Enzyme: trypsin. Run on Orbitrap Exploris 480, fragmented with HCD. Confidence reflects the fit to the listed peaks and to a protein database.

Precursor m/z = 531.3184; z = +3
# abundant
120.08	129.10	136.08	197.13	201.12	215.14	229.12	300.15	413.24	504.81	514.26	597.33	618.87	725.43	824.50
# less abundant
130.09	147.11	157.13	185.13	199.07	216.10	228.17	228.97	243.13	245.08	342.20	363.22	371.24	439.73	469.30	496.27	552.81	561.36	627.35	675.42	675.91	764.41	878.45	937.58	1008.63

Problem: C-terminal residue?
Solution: R (arginine).

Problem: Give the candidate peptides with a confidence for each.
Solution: EIIDIALVKPEVPR
Estimated probability: 99%

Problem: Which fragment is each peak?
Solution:
| m/z | ion |
|---|---|
| 157.13 | IA-CO internal |
| 185.13 | IA internal |
| 197.13 | VP internal |
| 201.12 | ID-CO internal |
| 215.14 | a2 |
| 228.17 | VK internal |
| 229.12 | ID internal |
| 243.13 | b2 |
| 300.15 | DIA internal |
| 342.20 | IID internal |
| 363.22 | y6²⁺ |
| 371.24 | y3 |
| 413.24 | IDIA internal |
| 469.30 | y8²⁺ |
| 504.81 | y9²⁺ |
| 561.36 | y10²⁺ |
| 597.33 | y5 |
| 618.87 | y11²⁺ |
| 675.42 | y12²⁺ |
| 725.43 | y6 |
| 824.50 | y7 |
| 937.58 | y8 |
| 1008.63 | y9 |

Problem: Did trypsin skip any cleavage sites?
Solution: The peptide contains none.

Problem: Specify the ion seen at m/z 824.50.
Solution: The m/z 824.50 peak is y7, meaning the last 7 residues (VKPEVPR), charge 1+.

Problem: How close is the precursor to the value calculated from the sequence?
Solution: Theoretical m/z 531.3188; mass error -0.7 ppm.

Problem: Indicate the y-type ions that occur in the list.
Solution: y3, y5, y6, y7, y8, y9, y10, y11 and y12.